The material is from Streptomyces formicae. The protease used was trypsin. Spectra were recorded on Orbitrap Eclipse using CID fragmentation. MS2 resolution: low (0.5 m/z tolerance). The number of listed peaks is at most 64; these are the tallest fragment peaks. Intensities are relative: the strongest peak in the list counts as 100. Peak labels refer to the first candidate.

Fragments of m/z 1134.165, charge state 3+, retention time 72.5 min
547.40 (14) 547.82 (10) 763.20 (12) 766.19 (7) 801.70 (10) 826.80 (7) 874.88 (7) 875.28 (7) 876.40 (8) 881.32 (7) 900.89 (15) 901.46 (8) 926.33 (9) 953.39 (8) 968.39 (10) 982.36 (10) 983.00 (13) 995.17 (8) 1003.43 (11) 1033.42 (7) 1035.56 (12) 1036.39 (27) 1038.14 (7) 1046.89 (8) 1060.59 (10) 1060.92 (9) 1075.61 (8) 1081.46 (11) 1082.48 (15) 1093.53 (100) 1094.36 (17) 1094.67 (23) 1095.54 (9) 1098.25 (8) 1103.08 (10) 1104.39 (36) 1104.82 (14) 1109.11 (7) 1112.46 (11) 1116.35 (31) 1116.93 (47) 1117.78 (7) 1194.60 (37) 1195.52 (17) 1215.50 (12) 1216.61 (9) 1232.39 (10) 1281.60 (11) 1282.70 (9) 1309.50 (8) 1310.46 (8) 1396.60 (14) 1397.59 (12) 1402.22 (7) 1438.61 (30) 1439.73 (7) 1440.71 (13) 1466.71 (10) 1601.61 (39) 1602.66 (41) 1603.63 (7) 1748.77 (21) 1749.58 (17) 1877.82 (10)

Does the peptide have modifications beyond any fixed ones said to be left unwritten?
Yes, record a TMTpro tag on the N-terminus, carbamidomethylation on C1 and a TMTpro tag on K23.

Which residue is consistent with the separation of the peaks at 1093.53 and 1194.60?
A gap of 101.07 fits threonine (T), residue mass 101.05.

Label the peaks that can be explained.
| m/z | ion |
|---|---|
| 547.40 | y7^2 |
| 763.20 | y11^2 |
| 826.80 | y12^2 |
| 874.88 | b11^2 |
| 881.32 | y5 |
| 900.89 | y13^2 |
| 953.39 | b5 |
| 982.36 | y14^2 |
| 1003.43 | b13^2 |
| 1046.89 | y15^2 |
| 1060.59 | b14^2 |
| 1075.61 | y7-H2O |
| 1081.46 | b6 |
| 1093.53 | y7 |
| 1094.36 | y7 iso1 |
| 1104.39 | y16^2 or b15^2 |
| 1194.60 | y8 |
| 1195.52 | y8 iso1 |
| 1281.60 | y9 |
| 1282.70 | y9 iso1 |
| 1396.60 | y10 |
| 1397.59 | y10 iso1 |
| 1402.22 | b21-H2O^2 |
| 1438.61 | b9 |
| 1439.73 | b9 iso1 |
| 1466.71 | b22-H2O^2 |
| 1601.61 | b10 |
| 1602.66 | b10 iso1 |
| 1748.77 | b11 |
| 1749.58 | b11 iso1 |

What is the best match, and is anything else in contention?
(+304.21)-C(+57.02)EDDEQLDEYFQQDSTPDDDAEK(+304.21)
Conf.: almost certain, 99%
Alternative assignments: none